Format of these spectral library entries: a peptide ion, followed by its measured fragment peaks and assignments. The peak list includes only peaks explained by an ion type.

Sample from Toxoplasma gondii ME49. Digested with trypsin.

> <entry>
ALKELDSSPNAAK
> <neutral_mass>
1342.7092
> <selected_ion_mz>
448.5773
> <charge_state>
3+
902.461/46 y9
789.372/40 y8
757.410/89 b7
739.398/114 b7-H2O
674.347/267 y7
670.377/173 b6
636.842/90 y12^2+
587.315/130 y6
580.302/205 y11^2+
571.295/58 y11-H2O^2+
555.350/72 b5
555.277/90 b11-NH3^2+
500.283/999 y5
486.257/142 internal-KELD
483.257/36 y5-NH3
442.573/61 parent-H2O^3+
442.266/84 b4
403.230/82 y4
386.204/63 y4-NH3
371.229/85 internal-LKE
370.203/31 b7-H2O^2+
354.177/80 internal-PNAA
335.693/42 b6^2+
328.671/39 y7-H2O^2+
294.161/44 y6^2+
289.187/55 y3
283.141/105 internal-PNA
250.645/276 y5^2+
212.103/37 internal-PN
201.123/54 y2-NH3
185.129/120 b2
157.134/314 a2
147.113/99 y1
Confidence in the match: 0.99

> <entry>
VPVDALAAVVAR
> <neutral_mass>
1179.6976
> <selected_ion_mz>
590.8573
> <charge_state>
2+
984.584/44 y10
885.516/227 y9
770.488/102 y8
699.452/276 y7
586.361/506 y6
541.317/131 y11^2+
515.327/253 y5
496.276/161 internal-PVDAL
444.289/91 y4
411.224/153 b4
383.194/366 internal-PVDA
371.194/42 internal-DALA
345.227/120 y3
312.157/335 internal-PVD
296.197/106 b3
286.140/65 internal-VDA
246.156/65 y2
197.129/999 b2
175.118/178 y1
169.131/950 a2
Confidence in the match: 0.99

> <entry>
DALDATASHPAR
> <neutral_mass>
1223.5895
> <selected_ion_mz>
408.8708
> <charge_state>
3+
925.452/58 y9
810.426/89 y8
739.384/235 y7
638.338/303 y6
567.300/436 y5
519.770/555 y10^2+
510.765/35 y10-H2O^2+
480.268/271 y4
463.228/999 y9^2+
454.222/150 y9-H2O^2+
405.714/518 y8^2+
396.709/81 y8-H2O^2+
370.196/415 y7^2+
361.191/120 y7-H2O^2+
359.158/74 internal-DATA
343.209/549 y3
319.672/149 y6^2+
300.156/143 b3
288.119/98 internal-DAT
284.154/62 y5^2+
275.148/59 y5-H2O^2+
272.162/82 a3
270.108/83 internal-DAT-H2O
246.157/44 y2
240.637/106 y4^2+
229.118/150 internal-LD
201.124/104 internal-LD-CO
187.071/616 b2
185.128/38 internal-AL
175.119/205 y1
159.076/906 a2
157.133/107 internal-AL-CO
157.108/33 y1-H2O
Confidence in the match: 0.99

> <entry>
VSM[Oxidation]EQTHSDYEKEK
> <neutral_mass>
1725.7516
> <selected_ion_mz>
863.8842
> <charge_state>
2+
1323.518/120 b11
1259.515/91 b11-CH4SO
1194.473/23 b10
1136.526/55 y9
1035.474/54 y8
1031.411/42 b9
1013.401/28 b9-H2O
898.417/49 y7
854.879/45 parent-H2O^2+
831.883/999 parent-CH4SO^2+
814.350/63 y13^2+
811.386/31 y6
790.830/70 b13^2+
781.823/39 b13-H2O^2+
765.350/30 b7-CH4SO
697.319/25 y11^2+
696.357/100 y5
662.261/49 b11^2+
574.218/29 b5-NH3
515.282/32 y4-H2O
463.185/25 b4
258.145/70 y2-H2O
Confidence in the match: 0.99

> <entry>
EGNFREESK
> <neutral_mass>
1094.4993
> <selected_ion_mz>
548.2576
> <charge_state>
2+
966.463/176 y8
949.400/409 b8
931.390/214 b8-H2O
909.441/152 y7
862.368/782 b7
844.358/298 b7-H2O
834.372/88 a7
733.327/206 b6
715.320/98 b6-H2O
705.331/74 a6
648.331/133 y5
631.304/77 y5-NH3
492.231/71 y4
455.225/128 y7^2+
363.187/73 y3
234.145/999 y2
216.134/161 y2-H2O
169.061/92 b2-H2O
147.113/265 y1
Confidence in the match: 0.99